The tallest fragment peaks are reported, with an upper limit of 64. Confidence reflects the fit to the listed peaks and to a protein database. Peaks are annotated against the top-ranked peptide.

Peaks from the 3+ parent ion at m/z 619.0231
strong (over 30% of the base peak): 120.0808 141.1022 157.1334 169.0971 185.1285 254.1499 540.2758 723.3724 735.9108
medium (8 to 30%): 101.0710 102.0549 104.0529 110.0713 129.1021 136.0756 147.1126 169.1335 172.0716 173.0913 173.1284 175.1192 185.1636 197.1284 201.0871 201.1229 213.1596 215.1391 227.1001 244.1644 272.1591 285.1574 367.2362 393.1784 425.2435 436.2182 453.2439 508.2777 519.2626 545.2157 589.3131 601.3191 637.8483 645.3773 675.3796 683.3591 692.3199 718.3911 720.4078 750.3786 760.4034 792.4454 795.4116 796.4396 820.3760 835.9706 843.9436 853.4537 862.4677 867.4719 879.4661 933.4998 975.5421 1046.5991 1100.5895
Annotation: y1+ +R at 175.12; y6+ at 683.36; y7+ +I at 796.44; y8+ +H at 933.50; y9+ +L at 1046.60; y11++ +VE at 637.85; y13++ +PV at 735.91; y14++ +I at 792.45; y15++ +S at 835.97; b2+ +AI at 185.13; b3+ +S at 272.16; b3-H2O+ at 254.15; b4-H2O+ at 367.24; a2+ at 157.13; a3+ at 244.16; int. PVVELH at 675.38; imm(E) at 102.05; imm(H) at 110.07
Assignment: AISIPVVELHISNVHAR
Chance of being right: 99%
Modified residues: none
Monoisotopic mass: 1854.0476 Da
Matched intensity: 40%
Bonds covered: 9 of 16
Measured neutral mass: 1854.047 Da
Residues the ladder does not order: A1-I2, P5-V6, V7-E8, S12-A16

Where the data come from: The digest was prepared with trypsin. Instrument: Orbitrap Exploris 480, HCD.